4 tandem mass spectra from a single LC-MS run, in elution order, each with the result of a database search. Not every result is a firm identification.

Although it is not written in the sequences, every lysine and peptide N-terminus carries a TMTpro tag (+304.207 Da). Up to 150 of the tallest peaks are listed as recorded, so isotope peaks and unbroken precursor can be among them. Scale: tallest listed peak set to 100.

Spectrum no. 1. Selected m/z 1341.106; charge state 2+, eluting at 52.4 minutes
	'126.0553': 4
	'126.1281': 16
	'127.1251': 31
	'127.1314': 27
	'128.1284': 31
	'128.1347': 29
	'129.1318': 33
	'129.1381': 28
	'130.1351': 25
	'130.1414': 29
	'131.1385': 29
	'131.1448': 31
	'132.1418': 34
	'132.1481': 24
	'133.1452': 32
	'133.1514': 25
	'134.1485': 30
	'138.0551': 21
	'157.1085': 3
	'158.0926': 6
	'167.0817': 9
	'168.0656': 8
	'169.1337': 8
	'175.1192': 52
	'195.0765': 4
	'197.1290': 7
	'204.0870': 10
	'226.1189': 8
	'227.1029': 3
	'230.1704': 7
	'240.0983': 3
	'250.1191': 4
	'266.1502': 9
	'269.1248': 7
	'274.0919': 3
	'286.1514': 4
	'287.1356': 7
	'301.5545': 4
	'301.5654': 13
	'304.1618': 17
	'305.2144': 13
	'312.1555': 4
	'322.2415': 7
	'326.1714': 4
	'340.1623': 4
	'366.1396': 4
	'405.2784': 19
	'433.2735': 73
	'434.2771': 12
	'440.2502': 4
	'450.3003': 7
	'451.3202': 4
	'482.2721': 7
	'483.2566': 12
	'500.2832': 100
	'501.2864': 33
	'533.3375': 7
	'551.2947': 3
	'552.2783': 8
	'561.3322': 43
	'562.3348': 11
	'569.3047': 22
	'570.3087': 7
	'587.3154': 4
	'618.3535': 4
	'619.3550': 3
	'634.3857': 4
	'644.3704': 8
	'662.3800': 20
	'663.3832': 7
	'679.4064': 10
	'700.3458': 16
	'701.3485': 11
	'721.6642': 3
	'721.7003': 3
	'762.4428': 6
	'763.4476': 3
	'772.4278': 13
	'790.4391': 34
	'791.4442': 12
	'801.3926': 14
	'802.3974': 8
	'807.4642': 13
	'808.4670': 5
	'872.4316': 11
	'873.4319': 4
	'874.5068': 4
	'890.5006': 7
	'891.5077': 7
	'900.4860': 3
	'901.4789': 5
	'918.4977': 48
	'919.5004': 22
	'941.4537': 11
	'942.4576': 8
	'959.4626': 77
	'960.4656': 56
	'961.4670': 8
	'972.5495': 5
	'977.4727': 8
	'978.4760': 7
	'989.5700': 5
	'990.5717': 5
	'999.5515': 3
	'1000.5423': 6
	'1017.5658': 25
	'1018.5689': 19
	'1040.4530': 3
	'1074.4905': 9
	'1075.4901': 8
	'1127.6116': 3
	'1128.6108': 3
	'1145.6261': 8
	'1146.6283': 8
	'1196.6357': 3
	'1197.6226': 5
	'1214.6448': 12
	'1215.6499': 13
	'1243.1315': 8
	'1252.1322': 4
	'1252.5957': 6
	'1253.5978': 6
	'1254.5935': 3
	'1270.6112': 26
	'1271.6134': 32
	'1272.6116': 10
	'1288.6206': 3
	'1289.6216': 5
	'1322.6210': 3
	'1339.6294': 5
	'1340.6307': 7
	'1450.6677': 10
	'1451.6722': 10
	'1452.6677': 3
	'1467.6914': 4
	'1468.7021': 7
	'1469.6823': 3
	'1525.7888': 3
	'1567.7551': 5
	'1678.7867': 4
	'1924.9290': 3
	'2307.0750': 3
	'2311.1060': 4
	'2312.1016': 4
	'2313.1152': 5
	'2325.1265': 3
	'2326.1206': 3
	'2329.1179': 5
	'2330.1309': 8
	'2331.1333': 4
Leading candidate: QQTQQVQS(ph)PVDSATMS(ph)PVER isolated at M+1, probability 99%
Bond coverage: 10 of 19; Protein match: RAS protein activator like 2 (Rasal2, E9PW37); Order not fixed by the main ion series: S8-S16, P17-V18
Matched peaks:
  175.1192 y1+
  304.1618 y2+
  500.2832 y4+
  433.2735 b1+
  561.3322 b2+
  662.3800 b3+
  790.4391 b4+
  918.4977 b5+
  1017.5658 b6+
  1145.6261 b7+
  157.1085 y1-H2O+
  158.0926 y1-NH3+
  286.1514 y2-H2O+
  287.1356 y2-NH3+
  482.2721 y4-H2O+
  483.2566 y4-NH3+
  569.3047 y5-H3PO4+
  700.3458 y6-H3PO4+
  801.3926 y7-H3PO4+
  872.4316 y8-H3PO4+
  959.4626 y9-H3PO4+
  1074.4905 y10-H3PO4+
  1270.6112 y12-H3PO4+
  644.3704 b3-H2O+
  772.4278 b4-H2O+
  900.4860 b5-H2O+
  901.4789 b5-NH3+
  999.5515 b6-H2O+
  1000.5423 b6-NH3+
  1127.6116 b7-H2O+
  1214.6448 b8-H3PO4+
  1525.7888 b11-H3PO4+
  405.2784 a1+
  533.3375 a2+
  634.3857 a3+
  762.4428 a4+
  890.5006 a5+
  989.5700 a6+
  169.1337 internal-PV-CO
  197.1290 internal-PV
  312.1555 internal-PVD
  326.1714 internal-PVE
  305.2144 cleaved tag
  126.1281 reporter
  127.1251 reporter
  127.1314 reporter
  128.1284 reporter
  128.1347 reporter
  129.1318 reporter
  129.1381 reporter
  130.1351 reporter
  130.1414 reporter
  131.1385 reporter
  131.1448 reporter
  132.1418 reporter
  132.1481 reporter
  133.1452 reporter
  133.1514 reporter
  134.1485 reporter
  434.2771 b1+ M+1
  501.2864 y4+ M+1
  562.3348 b2+ M+1
  570.3087 y5-H3PO4+ M+1
  663.3832 b3+ M+1
  701.3485 y6-H3PO4+ M+1
  763.4476 a4+ M+1
  791.4442 b4+ M+1
  802.3974 y7-H3PO4+ M+1
  873.4319 y8-H3PO4+ M+1
  891.5077 a5+ M+1
  919.5004 b5+ M+1
  960.4656 y9-H3PO4+ M+1
  961.4670 y9-H3PO4+ M+2
  990.5717 a6+ M+1
  1018.5689 b6+ M+1
  1075.4901 y10-H3PO4+ M+1
  1128.6108 b7-H2O+ M+1
  1146.6283 b7+ M+1
  1215.6499 b8-H3PO4+ M+1
  1271.6134 y12-H3PO4+ M+1
  1272.6116 y12-H3PO4+ M+2

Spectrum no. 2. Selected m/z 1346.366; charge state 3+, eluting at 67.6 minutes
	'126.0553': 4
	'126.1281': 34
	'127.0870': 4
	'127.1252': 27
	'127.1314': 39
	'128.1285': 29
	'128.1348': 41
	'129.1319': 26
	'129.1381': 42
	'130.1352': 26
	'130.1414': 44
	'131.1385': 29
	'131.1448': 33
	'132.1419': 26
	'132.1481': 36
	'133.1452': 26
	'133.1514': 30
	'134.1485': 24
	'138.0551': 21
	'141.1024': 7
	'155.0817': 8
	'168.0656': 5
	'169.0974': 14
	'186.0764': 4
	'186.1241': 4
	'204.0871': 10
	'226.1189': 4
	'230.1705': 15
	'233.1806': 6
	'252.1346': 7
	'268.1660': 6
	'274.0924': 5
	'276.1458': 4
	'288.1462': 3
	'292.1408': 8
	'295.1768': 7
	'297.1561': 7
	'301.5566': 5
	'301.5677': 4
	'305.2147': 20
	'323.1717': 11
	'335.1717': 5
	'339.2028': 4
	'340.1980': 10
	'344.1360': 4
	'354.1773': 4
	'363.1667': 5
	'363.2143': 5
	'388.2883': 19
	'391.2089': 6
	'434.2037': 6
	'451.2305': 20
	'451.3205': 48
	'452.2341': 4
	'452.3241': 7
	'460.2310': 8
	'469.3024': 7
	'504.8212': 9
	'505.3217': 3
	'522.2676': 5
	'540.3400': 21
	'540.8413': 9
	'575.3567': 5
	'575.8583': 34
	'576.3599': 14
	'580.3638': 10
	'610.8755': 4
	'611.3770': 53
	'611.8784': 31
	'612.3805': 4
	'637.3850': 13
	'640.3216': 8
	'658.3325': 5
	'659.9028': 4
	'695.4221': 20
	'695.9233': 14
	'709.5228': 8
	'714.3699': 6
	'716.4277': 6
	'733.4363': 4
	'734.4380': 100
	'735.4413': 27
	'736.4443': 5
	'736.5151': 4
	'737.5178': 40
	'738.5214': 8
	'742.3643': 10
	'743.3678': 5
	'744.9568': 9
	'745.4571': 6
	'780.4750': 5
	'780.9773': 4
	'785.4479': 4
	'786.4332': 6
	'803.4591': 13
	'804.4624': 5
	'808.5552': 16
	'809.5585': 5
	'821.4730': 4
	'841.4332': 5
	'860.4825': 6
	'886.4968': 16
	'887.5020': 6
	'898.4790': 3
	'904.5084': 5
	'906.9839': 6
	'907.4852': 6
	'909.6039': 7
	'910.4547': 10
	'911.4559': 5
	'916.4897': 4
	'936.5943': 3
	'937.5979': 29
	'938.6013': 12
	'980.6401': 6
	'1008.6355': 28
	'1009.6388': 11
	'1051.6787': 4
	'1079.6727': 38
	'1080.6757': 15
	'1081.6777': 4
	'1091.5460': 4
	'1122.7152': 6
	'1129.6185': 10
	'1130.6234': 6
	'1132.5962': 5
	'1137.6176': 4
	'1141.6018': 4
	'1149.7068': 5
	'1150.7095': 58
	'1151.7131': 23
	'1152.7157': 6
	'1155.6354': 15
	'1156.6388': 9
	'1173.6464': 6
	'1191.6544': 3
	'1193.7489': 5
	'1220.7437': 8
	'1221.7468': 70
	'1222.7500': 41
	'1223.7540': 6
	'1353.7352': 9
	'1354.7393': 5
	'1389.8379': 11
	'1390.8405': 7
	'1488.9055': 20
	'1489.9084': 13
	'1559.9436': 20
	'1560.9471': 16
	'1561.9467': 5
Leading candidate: KAEAAAAPAVAPGPAQPGHVS(ph)PTPATTS(ph)PGEK isolated at M+1, probability 50% or KAEAAAAPAVAPGPAQPGHVSPT(ph)PATTS(ph)PGEK isolated at M+1, probability 30% or KAEAAAAPAVAPGPAQPGHVS(ph)PT(ph)PATTSPGEK isolated at M+1, probability 5%
Protein match: Numb-like protein (Numbl, O08919)
Matched peaks (best match):
  451.3205 y1+
  580.3638 y2+
  637.3850 y3+
  734.4380 y4+
  737.5178 b1+
  808.5552 b2+
  937.5979 b3+
  469.3024 b3++
  1008.6355 b4+
  504.8212 b4++
  1079.6727 b5+
  540.3400 b5++
  1150.7095 b6+
  575.8583 b6++
  1221.7468 b7+
  611.3770 b7++
  659.9028 b8++
  1389.8379 b9+
  695.4221 b9++
  1488.9055 b10+
  744.9568 b10++
  1559.9436 b11+
  780.4750 b11++
  716.4277 y4-H2O+
  803.4591 y5-H3PO4+
  904.5084 y6-H3PO4+
  1173.6464 y9-H3PO4+
  709.5228 a1+
  909.6039 a3+
  980.6401 a4+
  1051.6787 a5+
  1122.7152 a6+
  1193.7489 a7+
  127.0870 internal-PG-CO
  141.1024 internal-AP-CO
  155.0817 internal-PG
  169.0974 internal-AP
  226.1189 internal-QP
  252.1346 internal-PGP
  268.1660 internal-PAV
  292.1408 internal-PGH
  297.1561 internal-PAQ
  323.1717 internal-APGP
  339.2028 internal-APAV
  354.1773 internal-GPAQ
  391.2089 internal-PGHV
  451.2305 internal-PGPAQ
  305.2147 cleaved tag
  126.1281 reporter
  127.1252 reporter
  127.1314 reporter
  128.1285 reporter
  128.1348 reporter
  129.1319 reporter
  129.1381 reporter
  130.1352 reporter
  130.1414 reporter
  131.1385 reporter
  131.1448 reporter
  132.1419 reporter
  132.1481 reporter
  133.1452 reporter
  133.1514 reporter
  134.1485 reporter
  452.2341 internal-PGPAQ M+1
  452.3241 y1+ M+1
  505.3217 b4++ M+1
  540.8413 b5++ M+1
  576.3599 b6++ M+1
  611.8784 b7++ M+1
  612.3805 b7++ M+2
  695.9233 b9++ M+1
  735.4413 y4+ M+1
  736.4443 y4+ M+2
  738.5214 b1+ M+1
  745.4571 b10++ M+1
  780.9773 b11++ M+1
  804.4624 y5-H3PO4+ M+1
  809.5585 b2+ M+1
  938.6013 b3+ M+1
  1009.6388 b4+ M+1
  1080.6757 b5+ M+1
  1081.6777 b5+ M+2
  1151.7131 b6+ M+1
  1152.7157 b6+ M+2
  1222.7500 b7+ M+1
  1223.7540 b7+ M+2
  1390.8405 b9+ M+1
  1489.9084 b10+ M+1
  1560.9471 b11+ M+1
  1561.9467 b11+ M+2

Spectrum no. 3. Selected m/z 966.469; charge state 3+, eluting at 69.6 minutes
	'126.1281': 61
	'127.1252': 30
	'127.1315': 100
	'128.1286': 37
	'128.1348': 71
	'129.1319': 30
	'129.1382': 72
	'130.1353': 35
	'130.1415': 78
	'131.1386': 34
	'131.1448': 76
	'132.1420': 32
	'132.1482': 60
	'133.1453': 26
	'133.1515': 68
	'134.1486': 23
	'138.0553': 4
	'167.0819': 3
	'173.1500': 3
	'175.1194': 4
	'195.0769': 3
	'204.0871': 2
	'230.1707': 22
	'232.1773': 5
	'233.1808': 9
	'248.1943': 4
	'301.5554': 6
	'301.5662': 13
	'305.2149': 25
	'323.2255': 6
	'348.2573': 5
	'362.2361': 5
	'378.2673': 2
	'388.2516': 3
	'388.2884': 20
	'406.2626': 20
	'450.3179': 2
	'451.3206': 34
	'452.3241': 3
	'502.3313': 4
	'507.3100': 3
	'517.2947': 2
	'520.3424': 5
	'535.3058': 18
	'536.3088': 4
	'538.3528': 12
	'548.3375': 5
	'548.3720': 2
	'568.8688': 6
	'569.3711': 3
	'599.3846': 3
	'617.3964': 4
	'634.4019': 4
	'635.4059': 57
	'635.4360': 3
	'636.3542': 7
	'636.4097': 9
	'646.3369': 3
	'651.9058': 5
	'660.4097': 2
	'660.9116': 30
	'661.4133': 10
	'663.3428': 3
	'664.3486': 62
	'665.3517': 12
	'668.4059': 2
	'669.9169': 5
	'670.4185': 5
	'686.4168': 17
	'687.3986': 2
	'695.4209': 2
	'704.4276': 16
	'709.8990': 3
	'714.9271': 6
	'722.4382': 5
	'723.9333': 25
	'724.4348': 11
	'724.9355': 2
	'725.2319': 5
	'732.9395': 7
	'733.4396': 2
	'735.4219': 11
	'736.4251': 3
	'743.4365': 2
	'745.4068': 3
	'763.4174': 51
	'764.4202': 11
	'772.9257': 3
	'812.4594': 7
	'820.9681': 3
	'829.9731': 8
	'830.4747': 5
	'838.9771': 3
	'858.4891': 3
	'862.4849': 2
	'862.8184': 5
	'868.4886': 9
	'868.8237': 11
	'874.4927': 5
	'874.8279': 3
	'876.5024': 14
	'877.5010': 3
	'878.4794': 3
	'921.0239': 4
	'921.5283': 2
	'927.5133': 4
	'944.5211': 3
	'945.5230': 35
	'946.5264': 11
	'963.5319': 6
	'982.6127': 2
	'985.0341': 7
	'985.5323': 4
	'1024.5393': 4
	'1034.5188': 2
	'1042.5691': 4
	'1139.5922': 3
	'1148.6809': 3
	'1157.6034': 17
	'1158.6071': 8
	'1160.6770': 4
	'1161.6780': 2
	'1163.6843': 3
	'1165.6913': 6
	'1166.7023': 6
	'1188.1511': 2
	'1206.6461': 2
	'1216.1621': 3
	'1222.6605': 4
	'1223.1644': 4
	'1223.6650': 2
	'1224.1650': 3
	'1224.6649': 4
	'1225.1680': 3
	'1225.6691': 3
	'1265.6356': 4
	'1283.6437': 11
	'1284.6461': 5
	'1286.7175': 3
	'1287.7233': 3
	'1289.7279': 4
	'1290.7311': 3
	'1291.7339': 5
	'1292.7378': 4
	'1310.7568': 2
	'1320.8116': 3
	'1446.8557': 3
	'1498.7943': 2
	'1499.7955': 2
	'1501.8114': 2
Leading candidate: TEEVLS(ph)PDGS(ph)PSKS(ph)PSK, probability 90% or TEEVLS(ph)PDGS(ph)PS(ph)KSPSK, probability 5%
Bond coverage: 9 of 16; Protein match: Gamma-adducin (Add3, Q9QYB5); Order not fixed by the main ion series: S6-S10, P11-S14
Matched peaks (best match):
  451.3206 y1+
  538.3528 y2+
  635.4059 y3+
  709.8990 y7++
  406.2626 b1+
  535.3058 b2+
  664.3486 b3+
  763.4174 b4+
  876.5024 b5+
  520.3424 y2-H2O+
  617.3964 y3-H2O+
  704.4276 y4-H3PO4+
  568.8688 y5-H3PO4++
  1320.8116 y7-H3PO4+
  660.9116 y7-H3PO4++
  772.9257 y9-H3PO4++
  517.2947 b2-H2O+
  646.3369 b3-H2O+
  745.4068 b4-H2O+
  858.4891 b5-H2O+
  945.5230 b6-H3PO4+
  1042.5691 b7-H3PO4+
  1157.6034 b8-H3PO4+
  378.2673 a1+
  507.3100 a2+
  636.3542 a3+
  735.4219 a4+
  305.2149 cleaved tag
  126.1281 reporter
  127.1252 reporter
  127.1315 reporter
  128.1286 reporter
  128.1348 reporter
  129.1319 reporter
  129.1382 reporter
  130.1353 reporter
  130.1415 reporter
  131.1386 reporter
  131.1448 reporter
  132.1420 reporter
  132.1482 reporter
  133.1453 reporter
  133.1515 reporter
  134.1486 reporter
  452.3241 y1+ M+1
  536.3088 b2+ M+1
  569.3711 y5-H3PO4++ M+1
  636.4097 y3+ M+1
  661.4133 y7-H3PO4++ M+1
  665.3517 b3+ M+1
  736.4251 a4+ M+1
  764.4202 b4+ M+1
  877.5010 b5+ M+1
  946.5264 b6-H3PO4+ M+1
  1158.6071 b8-H3PO4+ M+1

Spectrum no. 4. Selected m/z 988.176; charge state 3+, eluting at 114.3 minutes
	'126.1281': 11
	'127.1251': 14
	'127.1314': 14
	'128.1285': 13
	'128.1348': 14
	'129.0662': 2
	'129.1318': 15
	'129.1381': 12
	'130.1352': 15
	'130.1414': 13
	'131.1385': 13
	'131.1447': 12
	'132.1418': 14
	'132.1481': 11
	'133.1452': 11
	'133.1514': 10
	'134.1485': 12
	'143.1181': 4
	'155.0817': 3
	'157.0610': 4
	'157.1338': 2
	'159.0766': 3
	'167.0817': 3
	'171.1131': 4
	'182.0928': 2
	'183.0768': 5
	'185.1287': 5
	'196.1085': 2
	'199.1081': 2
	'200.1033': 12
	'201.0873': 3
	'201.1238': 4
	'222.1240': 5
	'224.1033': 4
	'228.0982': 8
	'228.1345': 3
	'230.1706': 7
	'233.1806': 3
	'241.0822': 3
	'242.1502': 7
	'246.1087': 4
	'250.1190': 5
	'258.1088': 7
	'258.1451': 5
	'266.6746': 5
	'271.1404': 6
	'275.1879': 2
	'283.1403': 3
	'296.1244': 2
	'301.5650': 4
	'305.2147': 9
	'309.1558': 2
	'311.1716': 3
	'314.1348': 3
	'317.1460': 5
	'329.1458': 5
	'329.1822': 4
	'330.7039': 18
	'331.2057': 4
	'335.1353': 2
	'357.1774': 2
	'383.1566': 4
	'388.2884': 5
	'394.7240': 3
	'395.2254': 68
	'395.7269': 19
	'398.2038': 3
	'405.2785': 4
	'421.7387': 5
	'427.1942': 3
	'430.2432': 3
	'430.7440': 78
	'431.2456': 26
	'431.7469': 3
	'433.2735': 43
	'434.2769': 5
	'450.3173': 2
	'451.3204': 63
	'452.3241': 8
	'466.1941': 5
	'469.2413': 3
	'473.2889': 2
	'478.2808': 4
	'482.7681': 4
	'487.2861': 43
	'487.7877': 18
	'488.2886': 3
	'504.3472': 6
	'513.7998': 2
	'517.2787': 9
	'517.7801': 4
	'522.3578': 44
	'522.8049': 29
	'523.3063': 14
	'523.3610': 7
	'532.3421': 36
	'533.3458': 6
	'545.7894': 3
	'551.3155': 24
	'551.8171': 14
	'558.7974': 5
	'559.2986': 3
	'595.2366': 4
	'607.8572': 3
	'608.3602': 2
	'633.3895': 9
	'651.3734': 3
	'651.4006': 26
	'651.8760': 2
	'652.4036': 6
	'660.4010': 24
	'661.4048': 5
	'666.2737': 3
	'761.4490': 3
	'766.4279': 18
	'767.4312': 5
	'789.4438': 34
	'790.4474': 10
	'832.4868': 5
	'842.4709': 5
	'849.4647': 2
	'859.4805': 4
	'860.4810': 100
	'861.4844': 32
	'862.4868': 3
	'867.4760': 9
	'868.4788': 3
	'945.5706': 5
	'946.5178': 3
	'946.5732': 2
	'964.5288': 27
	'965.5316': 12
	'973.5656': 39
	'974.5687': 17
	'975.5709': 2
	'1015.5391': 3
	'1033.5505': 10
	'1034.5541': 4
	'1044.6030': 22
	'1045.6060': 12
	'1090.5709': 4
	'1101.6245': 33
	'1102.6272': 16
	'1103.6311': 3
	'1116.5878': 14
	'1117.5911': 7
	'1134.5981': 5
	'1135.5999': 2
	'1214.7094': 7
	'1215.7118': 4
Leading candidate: QVQEAIAGISSAAQATS(ph)PTDEAK isolated at M+1, probability 98%
Bond coverage: 15 of 22; Protein match: Catenin alpha-2 (Ctnna2, Q61301); Order not fixed by the main ion series: S10-S17
Matched peaks:
  451.3204 y1+
  522.3578 y2+
  651.4006 y3+
  766.4279 y4+
  867.4760 y5+
  964.5288 y6+
  482.7681 y6++
  433.2735 b1+
  532.3421 b2+
  660.4010 b3+
  789.4438 b4+
  860.4810 b5+
  973.5656 b6+
  1044.6030 b7+
  1101.6245 b8+
  1214.7094 b9+
  633.3895 y3-H2O+
  849.4647 y5-H2O+
  946.5178 y6-H2O+
  1033.5505 y7-H3PO4+
  517.2787 y7-H3PO4++
  1134.5981 y8-H3PO4+
  842.4709 b5-H2O+
  405.2785 a1+
  504.3472 a2+
  761.4490 a4+
  832.4868 a5+
  945.5706 a6+
  129.0662 internal-AG
  143.1181 internal-GI-CO
  157.1338 internal-AI-CO
  159.0766 internal-SA
  171.1131 internal-GI
  183.0768 internal-EA-H2O
  185.1287 internal-AI
  199.1081 internal-PT
  200.1033 internal-AQ
  201.0873 internal-EA
  201.1238 internal-IS
  228.0982 internal-SSA-H2O
  228.1345 internal-VQ
  242.1502 internal-IAG
  246.1087 internal-SSA
  258.1088 internal-QE
  258.1451 internal-GIS
  271.1404 internal-AAQ
  296.1244 internal-PTD-H2O
  314.1348 internal-PTD
  317.1460 internal-SSAA
  329.1458 internal-QEA
  329.1822 internal-AGIS
  357.1774 internal-VQE
  305.2147 cleaved tag
  126.1281 reporter
  127.1251 reporter
  127.1314 reporter
  128.1285 reporter
  128.1348 reporter
  129.1318 reporter
  129.1381 reporter
  130.1352 reporter
  130.1414 reporter
  131.1385 reporter
  131.1447 reporter
  132.1418 reporter
  132.1481 reporter
  133.1452 reporter
  133.1514 reporter
  134.1485 reporter
  434.2769 b1+ M+1
  452.3241 y1+ M+1
  517.7801 y7-H3PO4++ M+1
  523.3610 y2+ M+1
  533.3458 b2+ M+1
  652.4036 y3+ M+1
  661.4048 b3+ M+1
  767.4312 y4+ M+1
  790.4474 b4+ M+1
  861.4844 b5+ M+1
  862.4868 b5+ M+2
  868.4788 y5+ M+1
  946.5732 a6+ M+1
  965.5316 y6+ M+1
  974.5687 b6+ M+1
  975.5709 b6+ M+2
  1034.5541 y7-H3PO4+ M+1
  1045.6060 b7+ M+1
  1102.6272 b8+ M+1
  1103.6311 b8+ M+2
  1135.5999 y8-H3PO4+ M+1
  1215.7118 b9+ M+1

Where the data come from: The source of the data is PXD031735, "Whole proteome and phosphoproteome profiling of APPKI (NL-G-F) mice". This sample is of Mus musculus origin. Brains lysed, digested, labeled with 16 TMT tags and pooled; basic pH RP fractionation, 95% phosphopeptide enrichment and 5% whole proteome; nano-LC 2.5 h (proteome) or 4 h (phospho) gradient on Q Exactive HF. Recorded for this sample: material: brain. The digestion used trypsin. Acquisition details: instrument Q Exactive HF, fragmentation HCD.